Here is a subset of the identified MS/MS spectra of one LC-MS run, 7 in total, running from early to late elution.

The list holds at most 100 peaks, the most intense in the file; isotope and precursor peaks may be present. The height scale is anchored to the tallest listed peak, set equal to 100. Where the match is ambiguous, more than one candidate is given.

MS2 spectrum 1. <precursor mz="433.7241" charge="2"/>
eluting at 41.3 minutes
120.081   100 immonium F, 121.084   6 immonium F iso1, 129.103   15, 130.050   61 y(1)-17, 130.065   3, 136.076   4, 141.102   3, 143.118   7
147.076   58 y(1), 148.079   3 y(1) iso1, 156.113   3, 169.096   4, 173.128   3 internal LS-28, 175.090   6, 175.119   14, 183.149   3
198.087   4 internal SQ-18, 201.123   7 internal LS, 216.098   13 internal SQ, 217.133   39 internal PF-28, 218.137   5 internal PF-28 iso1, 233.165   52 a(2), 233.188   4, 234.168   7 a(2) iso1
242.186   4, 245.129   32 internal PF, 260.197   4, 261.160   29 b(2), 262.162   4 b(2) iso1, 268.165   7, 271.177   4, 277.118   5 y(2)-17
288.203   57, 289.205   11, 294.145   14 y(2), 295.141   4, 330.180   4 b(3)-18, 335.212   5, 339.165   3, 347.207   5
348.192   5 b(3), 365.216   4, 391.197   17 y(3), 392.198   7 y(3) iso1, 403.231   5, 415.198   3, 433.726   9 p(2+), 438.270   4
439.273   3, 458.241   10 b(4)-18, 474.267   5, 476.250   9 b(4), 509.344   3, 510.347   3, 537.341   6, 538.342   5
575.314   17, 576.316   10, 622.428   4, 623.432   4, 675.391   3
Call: FLSQPFQ 0.95
Theoretical neutral mass: 865.4334 Da; Observed mass: 865.434 Da; Order taken from the database: F1-L2

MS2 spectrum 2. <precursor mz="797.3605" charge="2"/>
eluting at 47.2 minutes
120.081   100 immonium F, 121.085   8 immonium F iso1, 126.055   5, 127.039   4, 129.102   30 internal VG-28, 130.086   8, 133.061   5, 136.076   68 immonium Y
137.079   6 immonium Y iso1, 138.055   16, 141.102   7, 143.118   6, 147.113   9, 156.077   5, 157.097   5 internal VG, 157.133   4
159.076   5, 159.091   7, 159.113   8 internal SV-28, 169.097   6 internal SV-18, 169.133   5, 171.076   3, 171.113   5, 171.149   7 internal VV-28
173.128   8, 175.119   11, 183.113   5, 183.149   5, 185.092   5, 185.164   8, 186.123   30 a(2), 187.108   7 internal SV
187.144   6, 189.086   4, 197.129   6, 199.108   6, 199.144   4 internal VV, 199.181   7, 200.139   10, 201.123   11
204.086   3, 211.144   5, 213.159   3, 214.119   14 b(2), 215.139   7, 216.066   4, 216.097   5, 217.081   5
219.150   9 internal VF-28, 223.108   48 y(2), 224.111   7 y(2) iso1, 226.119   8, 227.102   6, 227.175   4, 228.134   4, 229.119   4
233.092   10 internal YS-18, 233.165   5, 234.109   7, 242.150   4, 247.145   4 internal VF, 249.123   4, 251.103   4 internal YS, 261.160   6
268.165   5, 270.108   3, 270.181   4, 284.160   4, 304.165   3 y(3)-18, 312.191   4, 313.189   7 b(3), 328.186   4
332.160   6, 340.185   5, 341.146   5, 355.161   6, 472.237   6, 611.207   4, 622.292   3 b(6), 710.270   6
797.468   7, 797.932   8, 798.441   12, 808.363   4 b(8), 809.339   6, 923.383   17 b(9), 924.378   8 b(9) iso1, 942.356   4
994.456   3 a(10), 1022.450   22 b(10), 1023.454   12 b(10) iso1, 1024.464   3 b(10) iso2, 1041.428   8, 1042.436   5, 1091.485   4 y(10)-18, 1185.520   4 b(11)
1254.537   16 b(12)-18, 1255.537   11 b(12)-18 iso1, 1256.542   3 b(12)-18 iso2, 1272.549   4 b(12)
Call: NVVGDHADDVYSVFG 0.99
Theoretical neutral mass: 1592.7107 Da; Observed mass: 1592.706 Da; Order taken from the database: N1-V2, G4-H6, A7-D8, F14-G15

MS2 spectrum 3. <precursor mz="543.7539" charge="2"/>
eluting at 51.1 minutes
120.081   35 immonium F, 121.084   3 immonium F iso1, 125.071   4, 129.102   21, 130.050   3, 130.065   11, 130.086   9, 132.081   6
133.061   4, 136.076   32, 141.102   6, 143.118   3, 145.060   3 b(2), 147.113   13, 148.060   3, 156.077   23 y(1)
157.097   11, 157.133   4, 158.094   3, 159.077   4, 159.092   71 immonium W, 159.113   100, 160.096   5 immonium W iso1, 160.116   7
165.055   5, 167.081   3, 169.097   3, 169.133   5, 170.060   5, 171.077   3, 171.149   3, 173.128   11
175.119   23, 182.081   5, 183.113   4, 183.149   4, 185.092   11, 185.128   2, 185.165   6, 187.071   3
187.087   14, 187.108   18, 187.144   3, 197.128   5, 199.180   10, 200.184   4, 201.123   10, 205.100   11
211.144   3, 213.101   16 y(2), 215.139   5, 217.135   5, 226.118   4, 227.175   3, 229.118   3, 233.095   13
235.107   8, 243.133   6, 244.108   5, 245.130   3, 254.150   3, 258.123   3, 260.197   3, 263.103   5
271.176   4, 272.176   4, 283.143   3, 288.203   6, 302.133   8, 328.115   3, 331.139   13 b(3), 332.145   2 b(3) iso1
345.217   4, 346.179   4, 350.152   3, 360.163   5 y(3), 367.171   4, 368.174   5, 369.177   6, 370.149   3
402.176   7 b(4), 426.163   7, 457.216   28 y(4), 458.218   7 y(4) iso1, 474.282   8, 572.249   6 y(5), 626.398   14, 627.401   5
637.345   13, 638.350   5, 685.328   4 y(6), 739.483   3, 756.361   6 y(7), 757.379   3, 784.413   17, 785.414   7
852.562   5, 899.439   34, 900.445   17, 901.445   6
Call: SGWAIDPFGH 0.99
Theoretical neutral mass: 1085.4930 Da; Observed mass: 1085.493 Da; Order taken from the database: S1-G2

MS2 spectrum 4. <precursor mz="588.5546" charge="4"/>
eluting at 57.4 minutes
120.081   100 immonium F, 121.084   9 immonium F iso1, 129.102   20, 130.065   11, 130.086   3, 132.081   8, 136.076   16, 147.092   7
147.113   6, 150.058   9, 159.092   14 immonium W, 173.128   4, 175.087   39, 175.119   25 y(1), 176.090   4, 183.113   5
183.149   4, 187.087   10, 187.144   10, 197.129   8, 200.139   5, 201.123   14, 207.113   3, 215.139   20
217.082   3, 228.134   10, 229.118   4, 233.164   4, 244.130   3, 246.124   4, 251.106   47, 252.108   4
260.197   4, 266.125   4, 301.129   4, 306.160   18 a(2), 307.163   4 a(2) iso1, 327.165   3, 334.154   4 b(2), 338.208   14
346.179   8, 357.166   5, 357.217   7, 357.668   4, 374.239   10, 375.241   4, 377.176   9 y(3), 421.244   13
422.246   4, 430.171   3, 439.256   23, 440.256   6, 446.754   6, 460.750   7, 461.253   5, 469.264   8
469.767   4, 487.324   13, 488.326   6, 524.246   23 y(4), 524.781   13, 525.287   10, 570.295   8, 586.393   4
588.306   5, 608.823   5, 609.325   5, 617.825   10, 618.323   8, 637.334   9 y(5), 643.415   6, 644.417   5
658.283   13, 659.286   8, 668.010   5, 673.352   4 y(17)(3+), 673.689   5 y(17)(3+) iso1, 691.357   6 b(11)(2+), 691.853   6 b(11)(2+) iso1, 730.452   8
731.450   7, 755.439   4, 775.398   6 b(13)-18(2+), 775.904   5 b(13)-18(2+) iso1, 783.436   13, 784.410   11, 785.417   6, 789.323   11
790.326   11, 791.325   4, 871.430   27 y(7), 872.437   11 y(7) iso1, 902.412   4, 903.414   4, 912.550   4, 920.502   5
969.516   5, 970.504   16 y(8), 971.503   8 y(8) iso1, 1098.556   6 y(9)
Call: FWSLRPESLHQVSFLFSDR 0.99
Theoretical neutral mass: 2350.1859 Da; Observed mass: 2350.189 Da; Order taken from the database: F1-W2, S3-H10, S13-F14, S17-D18

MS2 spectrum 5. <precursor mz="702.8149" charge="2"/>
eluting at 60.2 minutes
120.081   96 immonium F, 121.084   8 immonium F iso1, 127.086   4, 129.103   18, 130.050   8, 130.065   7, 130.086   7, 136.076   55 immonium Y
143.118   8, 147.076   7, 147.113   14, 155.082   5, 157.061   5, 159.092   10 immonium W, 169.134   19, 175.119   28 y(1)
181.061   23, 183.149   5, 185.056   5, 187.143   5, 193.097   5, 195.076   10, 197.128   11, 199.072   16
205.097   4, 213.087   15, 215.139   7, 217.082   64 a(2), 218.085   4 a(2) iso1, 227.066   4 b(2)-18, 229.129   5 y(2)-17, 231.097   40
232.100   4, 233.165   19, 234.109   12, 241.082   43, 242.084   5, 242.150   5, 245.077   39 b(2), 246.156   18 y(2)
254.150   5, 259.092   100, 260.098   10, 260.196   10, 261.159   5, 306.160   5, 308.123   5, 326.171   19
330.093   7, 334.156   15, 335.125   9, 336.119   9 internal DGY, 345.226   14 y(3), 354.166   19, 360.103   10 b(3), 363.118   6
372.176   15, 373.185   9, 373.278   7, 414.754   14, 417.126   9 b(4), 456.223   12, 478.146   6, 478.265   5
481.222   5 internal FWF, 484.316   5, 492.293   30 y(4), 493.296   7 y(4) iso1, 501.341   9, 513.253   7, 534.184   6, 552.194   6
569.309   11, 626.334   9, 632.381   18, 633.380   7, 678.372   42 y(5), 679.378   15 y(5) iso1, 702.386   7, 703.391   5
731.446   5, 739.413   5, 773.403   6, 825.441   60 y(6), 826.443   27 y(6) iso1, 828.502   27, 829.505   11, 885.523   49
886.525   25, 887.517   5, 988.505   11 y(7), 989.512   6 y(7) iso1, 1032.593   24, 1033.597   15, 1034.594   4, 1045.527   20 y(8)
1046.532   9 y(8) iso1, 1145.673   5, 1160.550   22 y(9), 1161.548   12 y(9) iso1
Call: DEDGYFWFVAR 0.99
Theoretical neutral mass: 1403.6146 Da; Observed mass: 1403.615 Da; Order taken from the database: D1-E2

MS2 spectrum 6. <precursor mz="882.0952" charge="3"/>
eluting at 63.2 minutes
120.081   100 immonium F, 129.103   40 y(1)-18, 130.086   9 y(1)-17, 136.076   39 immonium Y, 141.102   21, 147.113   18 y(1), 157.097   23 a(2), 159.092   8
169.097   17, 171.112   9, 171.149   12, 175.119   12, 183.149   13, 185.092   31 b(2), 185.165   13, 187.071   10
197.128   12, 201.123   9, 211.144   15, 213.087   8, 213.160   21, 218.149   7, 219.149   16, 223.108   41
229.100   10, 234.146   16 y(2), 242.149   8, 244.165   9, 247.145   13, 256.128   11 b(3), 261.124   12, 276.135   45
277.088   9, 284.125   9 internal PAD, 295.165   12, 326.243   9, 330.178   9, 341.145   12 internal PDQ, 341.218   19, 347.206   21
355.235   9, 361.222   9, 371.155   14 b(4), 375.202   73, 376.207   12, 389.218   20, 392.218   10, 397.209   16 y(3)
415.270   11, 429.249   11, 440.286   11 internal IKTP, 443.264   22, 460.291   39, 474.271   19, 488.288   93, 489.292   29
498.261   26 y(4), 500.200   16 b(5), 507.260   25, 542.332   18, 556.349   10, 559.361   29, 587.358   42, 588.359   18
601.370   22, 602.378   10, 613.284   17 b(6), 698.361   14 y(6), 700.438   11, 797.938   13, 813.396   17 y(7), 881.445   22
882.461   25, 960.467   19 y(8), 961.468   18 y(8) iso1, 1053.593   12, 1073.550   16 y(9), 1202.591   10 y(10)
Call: SPADEIKTPDQIM[Oxidation]ELFDSITYSK 0.99
Theoretical neutral mass: 2643.2626 Da; Observed mass: 2643.264 Da; Order taken from the database: S1-P2, K7-M13, S18-I19

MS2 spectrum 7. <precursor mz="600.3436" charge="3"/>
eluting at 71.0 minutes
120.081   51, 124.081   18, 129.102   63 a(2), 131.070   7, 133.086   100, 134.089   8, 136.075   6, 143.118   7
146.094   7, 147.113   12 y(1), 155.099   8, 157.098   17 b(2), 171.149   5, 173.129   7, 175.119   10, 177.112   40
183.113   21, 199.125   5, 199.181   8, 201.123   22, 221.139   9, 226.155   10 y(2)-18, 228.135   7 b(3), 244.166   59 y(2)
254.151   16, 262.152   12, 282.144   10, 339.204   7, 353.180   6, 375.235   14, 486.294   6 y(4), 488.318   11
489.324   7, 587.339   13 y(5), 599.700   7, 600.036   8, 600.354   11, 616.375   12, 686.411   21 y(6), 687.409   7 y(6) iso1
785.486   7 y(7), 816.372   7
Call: GVASLLTTAEAVVTEIPK 0.90
Theoretical neutral mass: 1798.0088 Da; Observed mass: 1798.009 Da; Order taken from the database: G1-V2, S4-A11, E15-I16

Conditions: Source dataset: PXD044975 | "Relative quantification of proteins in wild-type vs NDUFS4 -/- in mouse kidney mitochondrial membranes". The sample was sourced from Mus musculus. Conditions of this sample: material: kidney mitochondrial membranes; genotype: wild type; health: healthy; time: age 4-5 weeks. Peptides were generated by digestion with trypsin. Fragmentation was carried out by HCD, with Q Exactive HF as the instrument.